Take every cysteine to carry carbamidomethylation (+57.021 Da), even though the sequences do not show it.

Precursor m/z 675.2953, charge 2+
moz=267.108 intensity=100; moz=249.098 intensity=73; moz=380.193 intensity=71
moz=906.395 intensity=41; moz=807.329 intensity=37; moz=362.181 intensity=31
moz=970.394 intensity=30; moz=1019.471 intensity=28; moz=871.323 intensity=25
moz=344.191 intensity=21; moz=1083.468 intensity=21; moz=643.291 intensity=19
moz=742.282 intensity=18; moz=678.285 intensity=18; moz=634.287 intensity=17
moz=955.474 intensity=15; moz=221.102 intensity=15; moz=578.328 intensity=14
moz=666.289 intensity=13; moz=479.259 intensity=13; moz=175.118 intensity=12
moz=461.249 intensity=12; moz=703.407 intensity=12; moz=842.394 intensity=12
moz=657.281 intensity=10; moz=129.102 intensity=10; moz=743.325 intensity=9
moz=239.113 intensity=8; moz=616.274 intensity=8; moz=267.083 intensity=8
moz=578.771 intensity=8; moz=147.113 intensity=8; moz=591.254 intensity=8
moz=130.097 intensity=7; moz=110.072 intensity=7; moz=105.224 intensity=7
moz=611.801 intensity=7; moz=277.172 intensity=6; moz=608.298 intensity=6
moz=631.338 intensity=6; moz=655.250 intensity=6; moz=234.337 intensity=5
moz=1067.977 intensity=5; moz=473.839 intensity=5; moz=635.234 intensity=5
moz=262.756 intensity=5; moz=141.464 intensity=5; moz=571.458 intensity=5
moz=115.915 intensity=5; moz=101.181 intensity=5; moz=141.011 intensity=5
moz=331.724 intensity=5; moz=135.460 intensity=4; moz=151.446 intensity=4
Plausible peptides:
#1 EHLVESGM[Oxidation]EM[Oxidation]R - confident
Chemical formula: C53H88N16O21S2
Calculated mass: 1348.5751 Da
Error: +0.7 ppm
Share of listed intensity explained: 70%
Bonds covered: 6 of 10
Source protein: Imidazole glycerol phosphate synthase hisHF (AXG93_2175s1650, A0A176W7H7)
Protein positions: 587-597
Observed mass: 1348.576 Da
Explained peaks:
- 267.108: b2
- 249.098: b2-H2O
- 380.193: b3
- 906.395: y8-CH4SO
- 807.329: y7-CH4SO
- 362.181: b3-H2O
- 970.394: y8
- 1019.471: y9-CH4SO
- 871.323: y7
- 1083.468: y9
- 643.291: p-CH4SO++
- 742.282: y6
- 678.285: y6-CH4SO
- 666.289: p-H2O++
- 479.259: b4
- 175.118: y1
- 461.249: b4-H2O
- 239.113: a2
- 591.254: y5-CH4SO
- 110.072: imm H
- 608.298: b5
- 655.250: y5

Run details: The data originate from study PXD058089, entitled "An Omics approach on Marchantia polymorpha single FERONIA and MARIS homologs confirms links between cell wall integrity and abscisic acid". Source species: Marchantia polymorpha. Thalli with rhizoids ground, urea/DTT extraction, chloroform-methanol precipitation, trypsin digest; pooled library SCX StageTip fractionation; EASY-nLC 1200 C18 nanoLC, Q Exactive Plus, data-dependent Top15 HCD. Sample conditions: run type: fraction series; material: thallus with rhizoids; pooled conditions: Tak-1, Tak-2, Mpfer-1, Mpmri-1; extract: strong cation exchange fractionation; fraction: SCX fraction 7. Enzyme used for proteolysis: trypsin. The measurements used Q Exactive Plus as the mass spectrometer and HCD for fragmentation.